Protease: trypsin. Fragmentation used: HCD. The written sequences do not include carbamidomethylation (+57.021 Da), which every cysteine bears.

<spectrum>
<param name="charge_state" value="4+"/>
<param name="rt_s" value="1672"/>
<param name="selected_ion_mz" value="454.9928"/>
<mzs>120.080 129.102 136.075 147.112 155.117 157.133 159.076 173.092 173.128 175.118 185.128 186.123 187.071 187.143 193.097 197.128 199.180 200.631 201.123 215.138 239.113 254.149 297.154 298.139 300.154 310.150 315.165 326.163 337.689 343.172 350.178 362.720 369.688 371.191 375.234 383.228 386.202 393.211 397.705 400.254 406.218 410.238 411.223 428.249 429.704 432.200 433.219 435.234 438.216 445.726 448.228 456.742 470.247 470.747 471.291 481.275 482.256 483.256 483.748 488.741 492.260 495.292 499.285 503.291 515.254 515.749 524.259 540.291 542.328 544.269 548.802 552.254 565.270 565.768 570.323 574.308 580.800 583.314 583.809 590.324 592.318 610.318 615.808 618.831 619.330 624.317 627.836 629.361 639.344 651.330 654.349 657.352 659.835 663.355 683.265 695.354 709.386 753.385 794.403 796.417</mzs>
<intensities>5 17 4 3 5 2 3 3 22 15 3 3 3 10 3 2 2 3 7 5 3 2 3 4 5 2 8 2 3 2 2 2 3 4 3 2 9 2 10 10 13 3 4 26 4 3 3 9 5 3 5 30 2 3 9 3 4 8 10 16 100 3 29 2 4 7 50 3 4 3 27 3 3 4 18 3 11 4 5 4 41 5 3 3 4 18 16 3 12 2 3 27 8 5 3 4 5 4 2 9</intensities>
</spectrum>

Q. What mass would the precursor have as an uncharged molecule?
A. 1815.942 Da, calculated as (m/z − 1.00728) × 4.

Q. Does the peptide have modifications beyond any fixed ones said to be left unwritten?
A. Yes, it is modified: oxidation on M12.

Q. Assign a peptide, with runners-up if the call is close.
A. KGEIAASIATHM[Oxidation]RPYR - 0.99

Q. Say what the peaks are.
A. y1 +R = 175.12, y3 +PY = 435.23, y5++ +M[Oxidation]R = 369.69, y6++ +H = 438.22, y7++ +T = 488.74, y7+++ = 326.16, y8++ +A = 524.26, y9++ +I = 580.80, y10++ +S = 624.32, y11++ +A = 659.84, y12++ +A = 695.35, b2 +KG = 186.12, b3 +E = 315.17, b4 +I = 428.25, b5 +A = 499.29, b6 +A = 570.32, b7 +S = 657.35, b11++ = 540.29, y4-NH3 = 574.31, y5-CH4SO++ = 337.69, y6-CH4SO++ = 406.22, y6-NH3++ = 429.70, y7-CH4SO++ = 456.74, y8-CH4SO++ = 492.26, y8-H2O++ = 515.25, y8-NH3++ = 515.75, y9-CH4SO++ = 548.80, y10-CH4SO++ = 592.32, y10-NH3++ = 615.81, y11-CH4SO++ = 627.84, y12-CH4SO++ = 663.36, b3-H2O = 297.15, b3-NH3 = 298.14, b4-H2O = 410.24, b4-NH3 = 411.22, b5-H2O = 481.28, b5-NH3 = 482.26, b7-H2O = 639.34, a4 = 400.25, a5 = 471.29, a6 = 542.33, a7 = 629.36, int GEI = 300.15, int ATH = 310.15, int GEIA = 371.19, immonium Y = 136.08

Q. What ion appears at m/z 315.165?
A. It is b3 at m/z 315.165: the first 3 residues (KGE), charge 1+.

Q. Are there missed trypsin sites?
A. missed=1; after K1.

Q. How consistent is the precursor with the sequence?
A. Calculation gives m/z 454.9926, hence an error of +0.4 ppm.

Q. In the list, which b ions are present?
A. b2, b3, b4, b5, b6, b7 and b11.